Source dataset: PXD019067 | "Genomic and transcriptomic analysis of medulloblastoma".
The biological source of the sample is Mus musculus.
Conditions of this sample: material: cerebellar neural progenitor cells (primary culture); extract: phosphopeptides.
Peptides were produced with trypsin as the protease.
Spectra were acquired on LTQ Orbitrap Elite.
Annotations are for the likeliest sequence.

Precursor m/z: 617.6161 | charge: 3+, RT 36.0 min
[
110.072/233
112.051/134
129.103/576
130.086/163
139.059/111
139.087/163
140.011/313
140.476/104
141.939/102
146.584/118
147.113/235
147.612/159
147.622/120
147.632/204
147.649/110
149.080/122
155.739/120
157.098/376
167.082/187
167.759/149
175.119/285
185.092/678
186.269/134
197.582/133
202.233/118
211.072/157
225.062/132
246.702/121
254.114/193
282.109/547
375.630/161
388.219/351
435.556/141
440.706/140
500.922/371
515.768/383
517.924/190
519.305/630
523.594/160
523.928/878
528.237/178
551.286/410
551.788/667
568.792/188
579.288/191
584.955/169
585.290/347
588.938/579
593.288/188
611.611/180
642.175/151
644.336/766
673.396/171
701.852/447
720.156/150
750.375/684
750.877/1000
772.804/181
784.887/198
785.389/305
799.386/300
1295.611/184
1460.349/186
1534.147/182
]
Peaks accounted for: 129.103 -> y1-H2O+, 130.086 -> y1-NH3+, 147.113 -> y1+, 157.098 -> a2+, 167.082 -> b2-H2O+, 185.092 -> b2+, 254.114 -> b3-H3PO4+, 388.219 -> y4+, 515.768 -> y10++, 551.286 -> y11++, 584.955 -> precursor-H3PO4+++, 585.290 -> precursor-H3PO4+++ iso1, 611.611 -> precursor-H2O+++, 644.336 -> y13++, 701.852 -> y14++, 750.375 -> y15++, 750.877 -> y15++ iso1, 784.887 -> y16-H3PO4++, 785.389 -> y16-H3PO4++ iso1
Proposed peptide: SPS[Phospho]PDSVASRPQSSPGSK (confidence 85%) / another sequence or form (confidence 15%)
Modifications: phosphorylation on S3; Explained intensity: 43%; Bonds covered: 8 of 17; Protein match: Apoptotic chromatin condensation inducer in the nucleus (Acin1, Q9JIX8); Protein positions: 593-610; Taxon: Mus musculus; Neutral mass: 1849.826 Da